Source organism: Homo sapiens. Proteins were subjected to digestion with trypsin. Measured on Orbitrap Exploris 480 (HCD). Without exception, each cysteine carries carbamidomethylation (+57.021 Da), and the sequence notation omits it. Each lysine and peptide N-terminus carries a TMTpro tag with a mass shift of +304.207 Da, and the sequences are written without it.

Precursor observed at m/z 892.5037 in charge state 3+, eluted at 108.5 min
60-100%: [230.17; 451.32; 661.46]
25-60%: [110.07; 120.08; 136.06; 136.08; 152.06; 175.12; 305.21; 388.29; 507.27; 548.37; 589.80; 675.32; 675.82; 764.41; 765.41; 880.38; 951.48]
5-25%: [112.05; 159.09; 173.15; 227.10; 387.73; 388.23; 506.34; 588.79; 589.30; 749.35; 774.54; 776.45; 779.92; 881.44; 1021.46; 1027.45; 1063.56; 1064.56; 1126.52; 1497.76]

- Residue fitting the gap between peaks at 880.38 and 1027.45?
  The interval measures 147.07 and matches phenylalanine (F), residue mass 147.07.

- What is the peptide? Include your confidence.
  SDEEDFVKVEDLPLK
Match probability: 99%
Next best: -

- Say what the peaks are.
  F immonium (120.08), cleaved tag (305.21), y1 (451.32), b2 (507.27), y3 (661.46), y4 (774.54), internal KVED (776.45), b8 2+ (779.92), b5 (880.38), b11 2+ (951.48), b6 (1027.45), b7 (1126.52)

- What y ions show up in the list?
  y1, y3 and y4.

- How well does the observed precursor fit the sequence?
  m/z (calc) = 892.5035; error = +0.2 ppm.

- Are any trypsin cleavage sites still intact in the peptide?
  Yes, 1; the enzyme did not cut after K8.